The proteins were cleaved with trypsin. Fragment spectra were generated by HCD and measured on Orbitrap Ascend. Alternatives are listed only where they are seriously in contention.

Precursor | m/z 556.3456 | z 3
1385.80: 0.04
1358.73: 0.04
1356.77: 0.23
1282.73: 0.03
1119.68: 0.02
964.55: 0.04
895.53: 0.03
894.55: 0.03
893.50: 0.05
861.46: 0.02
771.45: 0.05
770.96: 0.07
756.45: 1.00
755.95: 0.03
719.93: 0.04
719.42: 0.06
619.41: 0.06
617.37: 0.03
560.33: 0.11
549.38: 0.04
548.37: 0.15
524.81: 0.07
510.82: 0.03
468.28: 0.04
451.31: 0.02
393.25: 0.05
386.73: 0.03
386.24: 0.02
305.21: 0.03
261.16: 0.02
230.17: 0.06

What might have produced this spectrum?
[TMTpro]-HK[TMTpro]SSAPK[TMTpro] (confidence 0.90)

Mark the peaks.
451.31: y1
524.81: b4++
548.37: y2
560.33: b5++
619.41: y3

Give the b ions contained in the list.
b4 and b5.

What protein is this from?
Insulin receptor substrate 1 (IRS1, P35568, Homo sapiens), residues 55 to 61 (other genes whose proteins hold it: 1).

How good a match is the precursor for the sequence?
Theory gives m/z 556.3522; the error is then -11.9 ppm.

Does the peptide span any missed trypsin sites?
1 missed: after K2.